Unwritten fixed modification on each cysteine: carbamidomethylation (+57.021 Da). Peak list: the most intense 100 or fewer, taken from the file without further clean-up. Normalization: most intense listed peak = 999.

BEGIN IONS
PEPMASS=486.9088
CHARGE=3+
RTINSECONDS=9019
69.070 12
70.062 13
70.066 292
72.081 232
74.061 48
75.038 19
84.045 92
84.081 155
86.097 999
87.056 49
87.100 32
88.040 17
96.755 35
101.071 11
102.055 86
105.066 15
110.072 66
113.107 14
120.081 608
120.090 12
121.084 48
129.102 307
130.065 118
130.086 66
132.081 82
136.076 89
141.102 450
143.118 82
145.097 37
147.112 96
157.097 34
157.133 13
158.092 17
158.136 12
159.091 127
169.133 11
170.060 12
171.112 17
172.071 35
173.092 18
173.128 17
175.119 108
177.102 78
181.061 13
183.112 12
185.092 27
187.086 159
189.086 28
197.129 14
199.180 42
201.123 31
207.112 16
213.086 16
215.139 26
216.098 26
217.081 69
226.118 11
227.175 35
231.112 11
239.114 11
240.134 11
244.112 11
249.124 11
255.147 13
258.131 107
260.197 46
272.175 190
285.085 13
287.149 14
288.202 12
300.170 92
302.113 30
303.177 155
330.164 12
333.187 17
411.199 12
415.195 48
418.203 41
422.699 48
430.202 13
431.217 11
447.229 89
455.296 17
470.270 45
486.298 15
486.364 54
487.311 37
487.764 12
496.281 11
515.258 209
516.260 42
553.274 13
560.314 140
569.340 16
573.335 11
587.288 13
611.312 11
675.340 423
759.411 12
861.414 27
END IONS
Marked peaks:
  175.119 y1
  303.177 y3
  418.203 y4
  515.258 y5
  258.131 y5²⁺
  173.092 b2
  411.199 b4
  611.312 b6
  158.092 y1-NH3
  249.124 y5-H2O²⁺
  74.061 a1
  145.097 a2
  173.128 internal IS-CO
  183.112 internal IS-H2O
  185.092 internal PD-CO
  201.123 internal IS
  213.086 internal PD
  239.114 internal TH
  70.066 imm. P
  86.097 imm. L/I
  88.040 imm. D
  110.072 imm. H
  120.081 imm. F
  159.091 imm. W
  87.100 imm. L/I+i
  121.084 imm. F+i
  516.260 y5+i
Top hit: TATHISWFPDGAR (prob. 99%)
Modifications: none
Chemical formula: C66H95N19O19
Monoisotopic mass: 1457.7052 Da
Precursor error: -0.4 ppm
Matched intensity: 43%
Bond coverage: 7 of 12
Observed mass: 1457.705 Da
Stretches of unproven order: T1-A2, T3-H4, I5-S6, W7-F8, G11-A12

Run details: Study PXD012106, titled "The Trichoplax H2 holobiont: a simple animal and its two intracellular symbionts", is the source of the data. The analysed material came from Trichoplax sp. H2. The proteins underwent trypsin digestion. Acquisition details: instrument Q Exactive, fragmentation HCD.